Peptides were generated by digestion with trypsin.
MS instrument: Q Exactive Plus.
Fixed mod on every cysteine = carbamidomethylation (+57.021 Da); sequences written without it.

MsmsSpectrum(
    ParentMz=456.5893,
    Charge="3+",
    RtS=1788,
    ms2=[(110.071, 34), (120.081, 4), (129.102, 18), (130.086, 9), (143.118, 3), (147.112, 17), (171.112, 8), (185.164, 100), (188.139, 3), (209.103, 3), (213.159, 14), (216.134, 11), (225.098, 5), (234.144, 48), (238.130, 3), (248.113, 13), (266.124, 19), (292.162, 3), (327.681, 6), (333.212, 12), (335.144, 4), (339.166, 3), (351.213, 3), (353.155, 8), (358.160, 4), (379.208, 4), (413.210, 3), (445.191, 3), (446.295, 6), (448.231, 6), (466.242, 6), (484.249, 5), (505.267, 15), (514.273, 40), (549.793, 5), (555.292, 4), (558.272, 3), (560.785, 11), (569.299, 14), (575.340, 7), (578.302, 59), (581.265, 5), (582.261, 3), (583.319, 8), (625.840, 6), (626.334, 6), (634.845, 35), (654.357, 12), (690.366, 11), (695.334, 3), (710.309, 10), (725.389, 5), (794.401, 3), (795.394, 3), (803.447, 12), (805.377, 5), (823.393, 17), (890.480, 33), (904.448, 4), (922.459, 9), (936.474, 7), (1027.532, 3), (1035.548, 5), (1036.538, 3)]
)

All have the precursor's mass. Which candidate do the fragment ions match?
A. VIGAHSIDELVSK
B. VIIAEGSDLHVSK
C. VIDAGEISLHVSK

The answer is VIGAHSIDELVSK, option A.

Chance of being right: 99%
Fragment ions: y1 = 147.112; y2 = 234.144; y3 = 333.212; y4 = 446.295; y5 = 575.340; y6 = 690.366; y7 = 803.447; y8 = 890.480; y9 = 1027.532; y9^2 = 514.273; y10^2 = 549.793; y11^2 = 578.302; y12^2 = 634.845; b2 = 213.159; b9 = 922.459; b10 = 1035.548; y1-H2O = 129.102; y1-NH3 = 130.086; y2-H2O = 216.134; y9-H2O^2 = 505.267; y11-H2O^2 = 569.299; y12-H2O^2 = 625.840; y12-NH3^2 = 626.334; b9-H2O = 904.448; a2 = 185.164; IG-CO internal = 143.118; IG internal = 171.112; AH internal = 209.103; HS internal = 225.098; GAH internal = 266.124; GAHS internal = 353.155; IDE internal = 358.160; IGAH internal = 379.208; SIDE internal = 445.191; H immonium = 110.071